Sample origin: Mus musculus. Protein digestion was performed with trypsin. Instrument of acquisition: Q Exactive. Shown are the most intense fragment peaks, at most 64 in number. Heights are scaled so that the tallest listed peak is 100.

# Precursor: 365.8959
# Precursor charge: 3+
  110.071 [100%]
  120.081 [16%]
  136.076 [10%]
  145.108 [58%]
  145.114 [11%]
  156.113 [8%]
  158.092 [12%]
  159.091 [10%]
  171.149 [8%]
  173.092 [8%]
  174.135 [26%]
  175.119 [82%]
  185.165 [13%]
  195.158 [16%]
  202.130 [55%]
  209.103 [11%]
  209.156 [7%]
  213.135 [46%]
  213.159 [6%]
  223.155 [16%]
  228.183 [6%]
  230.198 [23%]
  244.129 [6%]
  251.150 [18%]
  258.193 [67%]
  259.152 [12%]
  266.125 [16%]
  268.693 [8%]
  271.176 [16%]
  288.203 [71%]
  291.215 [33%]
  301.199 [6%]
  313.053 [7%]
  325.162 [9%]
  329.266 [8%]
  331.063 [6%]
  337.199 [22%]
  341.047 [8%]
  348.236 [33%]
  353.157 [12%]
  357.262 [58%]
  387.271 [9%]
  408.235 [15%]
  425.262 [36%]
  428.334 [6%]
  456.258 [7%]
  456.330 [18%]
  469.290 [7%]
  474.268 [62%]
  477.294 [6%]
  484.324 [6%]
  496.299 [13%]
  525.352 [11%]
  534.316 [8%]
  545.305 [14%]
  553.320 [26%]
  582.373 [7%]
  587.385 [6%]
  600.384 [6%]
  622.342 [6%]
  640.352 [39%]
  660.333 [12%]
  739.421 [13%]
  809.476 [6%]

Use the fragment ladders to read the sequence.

Neutral precursor mass: 1094.666 Da, from m/z 365.8959 at charge 3+.

y series from the C-terminal end, starting value H2O + H+ (19.018):
y1 175.119: +156.101 = R
y2 288.203: +113.084 = L/I
y3 425.262: +137.059 = H
y4 496.299: +71.037 = A
y5 553.320: +57.021 = G
y6 640.352: +87.032 = S
y7 739.421: +99.069 = V
Difference between MH+ and the last y ion: 356.25 = a mass that would fit L/I + V, after taking off the terminal +144.10

Start at 1.007 (a proton) and follow the b series from the N-terminus:
b1 258.193: +257.186 = L/I with the terminal +144.10
b2 357.262: +99.069 = V
b3 456.330: +99.068 = V
b5 600.384: +144.054 = a mass that would fit G + S

Peptide match [iTRAQ4plex]-IVVSGAHLR; calc. mass 1094.668 Da. Caveat: nothing in these steps tells L from I.

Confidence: almost certain
Assignments: 175.119 [y1], 288.203 [y2], 425.262 [y3], 213.135 [y3^2], 496.299 [y4], 553.320 [y5], 640.352 [y6], 739.421 [y7], 258.193 [b1], 357.262 [b2], 456.330 [b3], 600.384 [b5], 158.092 [y1-NH3], 271.176 [y2-NH3], 408.235 [y3-NH3], 622.342 [y6-H2O], 525.352 [b4-H2O], 582.373 [b5-H2O], 230.198 [a1], 329.266 [a2], 428.334 [a3], 209.103 [internal AH], 223.155 [internal HL-CO], 244.129 [internal VSG], 251.150 [internal HL], 266.125 [internal GAH], 353.157 [internal SGAH], 110.071 [H immonium], 145.108 [whole tag]